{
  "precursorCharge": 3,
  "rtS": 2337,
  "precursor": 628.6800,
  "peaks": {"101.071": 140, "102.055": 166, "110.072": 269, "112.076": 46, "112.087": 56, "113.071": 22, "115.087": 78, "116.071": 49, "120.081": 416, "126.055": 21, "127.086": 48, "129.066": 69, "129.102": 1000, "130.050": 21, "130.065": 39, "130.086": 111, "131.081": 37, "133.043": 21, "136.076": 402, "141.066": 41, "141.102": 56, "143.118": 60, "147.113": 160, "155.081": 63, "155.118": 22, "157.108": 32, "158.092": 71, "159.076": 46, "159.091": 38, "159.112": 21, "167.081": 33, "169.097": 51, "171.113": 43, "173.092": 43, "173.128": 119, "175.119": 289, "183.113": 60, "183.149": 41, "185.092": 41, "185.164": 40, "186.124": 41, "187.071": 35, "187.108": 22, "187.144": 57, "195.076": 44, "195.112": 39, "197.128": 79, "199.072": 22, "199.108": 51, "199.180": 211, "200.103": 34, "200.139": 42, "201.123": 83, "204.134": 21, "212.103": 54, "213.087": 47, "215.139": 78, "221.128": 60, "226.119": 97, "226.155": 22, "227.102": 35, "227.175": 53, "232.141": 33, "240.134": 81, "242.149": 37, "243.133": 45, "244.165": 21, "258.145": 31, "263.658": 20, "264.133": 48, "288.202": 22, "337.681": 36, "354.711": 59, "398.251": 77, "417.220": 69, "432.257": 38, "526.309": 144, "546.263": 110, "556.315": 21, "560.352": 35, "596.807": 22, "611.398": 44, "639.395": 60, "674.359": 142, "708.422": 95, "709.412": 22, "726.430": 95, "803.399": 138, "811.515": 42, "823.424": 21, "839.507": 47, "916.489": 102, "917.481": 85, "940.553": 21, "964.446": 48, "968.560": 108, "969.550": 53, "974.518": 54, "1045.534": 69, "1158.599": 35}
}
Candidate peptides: {"RAVAQLSLELEKEQNR": "99%"}
Modified residues: none; Chemical formula: C79H138N26O27; Monoisotopic mass: 1883.0225 Da; Precursor error: -2.3 ppm; From protein: Coiled-coil domain-containing protein 127 (CCDC127, Q96BQ5); Residues whose order the peaks leave open: R1-A4, Q14-N15
What each peak is: 175.119: y1 | 417.220: y3 | 546.263: y4 | 674.359: y5 | 337.681: y5^2 | 803.399: y6 | 916.489: y7 | 1045.534: y8 | 1158.599: y9 | 398.251: b4 | 526.309: b5 | 263.658: b5^2 | 639.395: b6 | 726.430: b7 | 839.507: b8 | 968.560: b9 | 157.108: y1-H2O | 158.092: y1-NH3 | 708.422: b7-H2O | 354.711: b7-H2O^2 | 611.398: a6 | 811.515: a8 | 940.553: a9 | 242.149: int. AVA | 101.071: Q immonium | 102.055: E immonium | 112.087: R-NH3 immonium

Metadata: Taxonomy: Homo sapiens. Experimental condition: material: peripheral blood mononuclear cells; treatment: inflammatory stimulation; extract: nuclear proteins; method: Q Exactive LC-MS/MS. enzyme=trypsin. Frag. method: HCD.